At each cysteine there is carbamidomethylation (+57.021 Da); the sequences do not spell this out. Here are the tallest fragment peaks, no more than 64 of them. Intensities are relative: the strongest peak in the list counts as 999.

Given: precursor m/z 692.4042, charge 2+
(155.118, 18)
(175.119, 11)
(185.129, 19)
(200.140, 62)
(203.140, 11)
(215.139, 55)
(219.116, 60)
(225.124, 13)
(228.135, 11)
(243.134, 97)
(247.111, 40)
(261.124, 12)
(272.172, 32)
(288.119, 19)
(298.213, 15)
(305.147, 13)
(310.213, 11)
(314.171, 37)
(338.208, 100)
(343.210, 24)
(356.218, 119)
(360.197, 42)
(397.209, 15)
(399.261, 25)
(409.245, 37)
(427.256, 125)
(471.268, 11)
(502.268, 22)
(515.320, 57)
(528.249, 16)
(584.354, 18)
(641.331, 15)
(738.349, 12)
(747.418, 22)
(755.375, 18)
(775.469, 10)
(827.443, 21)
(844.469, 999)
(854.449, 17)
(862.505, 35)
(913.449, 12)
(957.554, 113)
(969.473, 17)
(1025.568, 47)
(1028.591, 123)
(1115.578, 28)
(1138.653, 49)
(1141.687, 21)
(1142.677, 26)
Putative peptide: ELLAIPYLQPAR (prob. 99%)
Mods: none | Molecular formula: C65H106N16O17 | Precursor mass error: +1.2 ppm | Explained intensity: 74% | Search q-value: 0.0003 | Measured neutral mass: 1382.794 Da
Fragment ions: {"y1": 175.119, "internal LA": 185.129, "a2": 215.139, "b2-H2O": 225.124, "b2": 243.134, "internal PY": 261.124, "internal LLA": 298.213, "b3-H2O": 338.208, "y3": 343.210, "b3": 356.218, "a4": 399.261, "b4-H2O": 409.245, "b4": 427.256, "y4": 471.268, "internal PYLQ": 502.268, "y5": 584.354, "y6": 747.418, "y7-NH3": 827.443, "y7": 844.469, "y8": 957.554, "y9": 1028.591, "b10": 1138.653}

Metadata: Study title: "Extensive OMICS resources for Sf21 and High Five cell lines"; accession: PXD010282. The study covers Spodoptera frugiperda and Trichoplusia ni. Experimental condition: strain: High Five; material: cells; extract: tryptic peptides, high pH reversed-phase prefractionated; method: MaxQuant Andromeda peak list, HCD FTMS. Cleavage enzyme: trypsin. Multiply charged fragments may be listed at their singly charged m/z, since the data were charge-deconvoluted.